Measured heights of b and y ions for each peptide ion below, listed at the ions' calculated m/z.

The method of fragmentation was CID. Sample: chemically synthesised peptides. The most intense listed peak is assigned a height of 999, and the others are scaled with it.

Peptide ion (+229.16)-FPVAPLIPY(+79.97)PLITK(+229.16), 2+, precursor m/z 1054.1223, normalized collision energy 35
376.28 160 y1
377.24 250 b1
474.29 80 b2
477.32 120 y2
570.82 50 y7++
573.36 270 b3
590.41 40 y3
627.36 30 y8++
644.40 460 b4
683.90 40 y9++
703.49 40 y4
732.43 30 y10++
741.45 40 b5
767.95 20 y11++
800.54 220 y5
817.48 30 y12++
854.53 320 b6
866.01 110 y13++
967.62 969 b7
1043.57 60 y6
1064.67 30 b8
1140.63 999 y7
1253.71 250 y8
1307.70 110 b9
1366.79 130 y9
1463.85 450 y10
1517.84 40 b11
1534.88 90 y11
1630.92 70 b12
1633.95 70 y12
1731.01 150 y13
1731.97 130 b13

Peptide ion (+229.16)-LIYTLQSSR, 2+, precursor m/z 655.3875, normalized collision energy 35
262.15 30 y2
343.25 699 b1
349.18 60 y3
456.34 549 b2
477.24 80 y4
590.33 130 y5
619.40 310 b3
691.37 260 y6
720.45 390 b4
833.53 300 b5
854.44 869 y7
961.59 340 b6
967.52 999 y8
1048.62 130 b7
1135.66 100 b8

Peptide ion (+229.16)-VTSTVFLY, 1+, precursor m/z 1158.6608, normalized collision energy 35
329.24 70 b1
430.29 220 b2
517.32 240 b3
618.37 639 b4
717.43 999 b5
830.43 20 y7
864.50 889 b6
977.59 460 b7

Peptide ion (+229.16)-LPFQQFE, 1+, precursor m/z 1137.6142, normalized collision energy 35
343.25 130 b1
423.19 20 y3
440.31 20 b2
551.25 40 y4
587.38 120 b3
698.31 10 y5
715.43 360 b4
795.37 999 y6
843.49 599 b5
990.56 519 b6

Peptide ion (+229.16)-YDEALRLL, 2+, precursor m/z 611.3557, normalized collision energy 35
245.19 40 y2
393.23 90 b1
401.29 30 y3
415.24 10 y7++
489.27 859 b6++
508.26 999 b2
514.37 40 y4
545.81 500 b7++
585.41 400 y5
637.30 320 b3
708.34 320 b4
714.45 769 y6
821.42 210 b5
829.48 140 y7
977.53 20 b6

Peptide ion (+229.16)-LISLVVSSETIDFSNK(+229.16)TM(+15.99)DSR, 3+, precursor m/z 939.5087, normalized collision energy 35
343.25 182 b1
377.18 91 y3
456.34 272 b2
543.37 91 b3
625.26 91 y5
656.45 272 b4
665.83 454 y9++
755.52 363 b5
830.41 182 y12++
854.59 545 b6
894.94 727 y13++
982.52 182 y6
1031.50 182 y16++
1081.04 272 y17++
1096.56 272 y7
1137.58 182 y18++
1157.70 182 b9
1181.09 182 y19++
1183.59 91 y8
1220.67 272 b18++
1237.64 272 y20++
1278.19 999 b19++
1321.70 182 b20++
1330.66 636 y9
1486.86 454 b12
1720.96 182 b14

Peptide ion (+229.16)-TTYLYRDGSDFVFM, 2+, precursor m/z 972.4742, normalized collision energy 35
331.22 10 b1
432.27 20 b2
571.81 140 b7++
595.33 40 b3
600.32 10 b8++
643.83 20 b9++
701.35 999 b10++
708.41 80 b4
774.88 240 b11++
802.34 30 y7
807.37 20 y13++
824.41 509 b12++
871.48 50 b5
897.95 440 b13++
917.37 10 y8
1027.58 20 b6
1073.47 20 y9
1142.60 80 b7
1236.54 40 y10
1349.62 40 y11
1401.68 40 b10
1512.68 20 y12
1548.75 30 b11
1613.73 40 y13
1647.82 40 b12

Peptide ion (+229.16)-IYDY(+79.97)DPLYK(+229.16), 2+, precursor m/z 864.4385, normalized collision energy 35
343.25 80 b1
376.28 130 y1
506.32 50 b2
539.34 160 y2
621.34 290 b3
652.42 20 y3
749.48 999 y4
979.40 809 b5
1107.53 140 y6
1189.54 100 b7
1222.56 50 y7
1352.60 80 b8
1385.62 110 y8